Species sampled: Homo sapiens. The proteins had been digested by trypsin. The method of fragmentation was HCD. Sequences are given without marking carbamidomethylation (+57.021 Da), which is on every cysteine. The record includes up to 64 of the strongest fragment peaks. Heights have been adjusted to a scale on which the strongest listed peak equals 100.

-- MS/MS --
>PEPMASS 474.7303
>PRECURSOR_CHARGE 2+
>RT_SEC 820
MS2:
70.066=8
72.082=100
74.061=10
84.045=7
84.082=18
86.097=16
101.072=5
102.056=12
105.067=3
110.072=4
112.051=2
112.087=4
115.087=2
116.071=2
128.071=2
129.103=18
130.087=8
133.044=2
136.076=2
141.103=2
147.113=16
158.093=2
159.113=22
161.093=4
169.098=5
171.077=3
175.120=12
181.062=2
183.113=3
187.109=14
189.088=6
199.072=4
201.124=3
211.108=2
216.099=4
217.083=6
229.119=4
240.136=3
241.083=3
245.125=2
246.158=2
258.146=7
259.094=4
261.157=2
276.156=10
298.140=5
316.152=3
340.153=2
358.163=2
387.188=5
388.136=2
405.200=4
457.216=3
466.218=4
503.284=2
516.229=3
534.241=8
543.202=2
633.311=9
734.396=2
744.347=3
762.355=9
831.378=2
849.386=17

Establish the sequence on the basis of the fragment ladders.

The precursor sits at m/z 474.7303 with charge 2+, so the neutral mass is 947.446 Da.

Take water plus a proton (19.018) as the start and read the y series from the C-terminus:
y1 147.113: +128.095 = K
y2 276.156: +129.043 = E
y3 405.200: +129.044 = E
y4 534.241: +129.041 = E
y5 633.311: +99.070 = V
y6 762.355: +129.044 = E
y7 849.386: +87.031 = S
Last y -> MH+ (whole peptide): 99.07 = V

The b-ion series, read from the N-terminus, with a start of 1.007 (one proton):
b2 187.109: +186.102 = a gap, perhaps S + V
b3 316.152: +129.043 = E

The match is VSEVEEEK (calculated mass 947.445 Da).

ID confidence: near certain
Assigned peaks:
| m/z | ion |
|---|---|
| 147.113 | y1 |
| 276.156 | y2 |
| 405.200 | y3 |
| 534.241 | y4 |
| 633.311 | y5 |
| 762.355 | y6 |
| 849.386 | y7 |
| 187.109 | b2 |
| 316.152 | b3 |
| 129.103 | y1-H2O |
| 130.087 | y1-NH3 |
| 258.146 | y2-H2O |
| 387.188 | y3-H2O |
| 516.229 | y4-H2O |
| 744.347 | y6-H2O |
| 831.378 | y7-H2O |
| 169.098 | b2-H2O |
| 298.140 | b3-H2O |
| 159.113 | a2 |
| 466.218 | p-NH3++ |
| 189.088 | int(SE-CO) |
| 199.072 | int(SE-H2O) |
| 201.124 | int(EV-CO) |
| 211.108 | int(EV-H2O) |
| 217.083 | int(SE) |
| 229.119 | int(EV) |
| 241.083 | int(EE-H2O) |
| 259.094 | int(EE) |
| 340.153 | int(EVE-H2O) |
| 358.163 | int(EVE) |
| 388.136 | int(EEE) |
| 72.082 | immonium V |
| 84.045 | immonium E-H2O |
| 84.082 | immonium K-NH3 |
| 102.056 | immonium E |